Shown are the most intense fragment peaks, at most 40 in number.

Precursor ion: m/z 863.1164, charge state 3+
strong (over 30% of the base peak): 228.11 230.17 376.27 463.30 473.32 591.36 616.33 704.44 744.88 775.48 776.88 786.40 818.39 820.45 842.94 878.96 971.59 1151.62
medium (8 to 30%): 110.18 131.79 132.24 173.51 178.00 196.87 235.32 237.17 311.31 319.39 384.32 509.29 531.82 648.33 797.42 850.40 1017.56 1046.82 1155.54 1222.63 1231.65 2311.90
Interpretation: (tmt)-M(ox)SMK(tmt)EVDEQM(ox)LAIQSK(tmt)
P(correct): 0.55
Runners-up: (tmt)-MSM(ox)K(tmt)EVDEQM(ox)LAIQSK(tmt) [0.40]
Protein: Tubulin beta-3 chain (Tubb3, Q9ERD7)
Residues: 321-336
Measured neutral mass: 2586.327 Da
Assignments for the leading candidate: intact tag 230.17; y1 376.27; y2 463.30; y3 591.36; b7 2+ 648.33; y4 704.44; y5 775.48; b9 2+ 776.88; b10 2+ 850.40; y7-CH4SO 971.59; b5-CH4SO 1017.56; b7-CH4SO 1231.65

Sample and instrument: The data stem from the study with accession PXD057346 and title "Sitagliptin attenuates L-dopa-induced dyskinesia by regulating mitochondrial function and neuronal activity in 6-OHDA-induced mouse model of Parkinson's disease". The sample derives from Mus musculus. The sample: run type: fraction series; material: striatum; mixed conditions: vehicle + L-dopa and sitagliptin + L-dopa; fraction: fraction 07. Cleavage enzyme: trypsin. Mass spectrometer Orbitrap Exploris 240, fragmentation HCD.